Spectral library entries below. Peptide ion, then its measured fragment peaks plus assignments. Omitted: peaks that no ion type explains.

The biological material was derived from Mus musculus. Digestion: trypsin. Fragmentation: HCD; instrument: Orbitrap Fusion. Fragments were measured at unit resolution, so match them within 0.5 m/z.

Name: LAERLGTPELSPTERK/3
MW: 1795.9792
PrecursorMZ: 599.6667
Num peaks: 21
129.00 30 y1-H2O
147.12 35 y1
157.08 39 a2
185.08 30 b2
315.57 42 y5++
359.23 35 y6++
416.20 16 y7++
484.26 17 b9++
533.29 16 y4
584.41 16 b11++
593.73 26 p-H2O+++
630.28 100 y5
631.27 32 y5 isotope
717.29 63 y6
718.36 27 y6 isotope
723.37 19 b7-H2O
741.40 52 b7
830.37 36 y7
842.54 16 y15++
967.41 70 b9
968.42 42 b9 isotope
Confidence: almost certain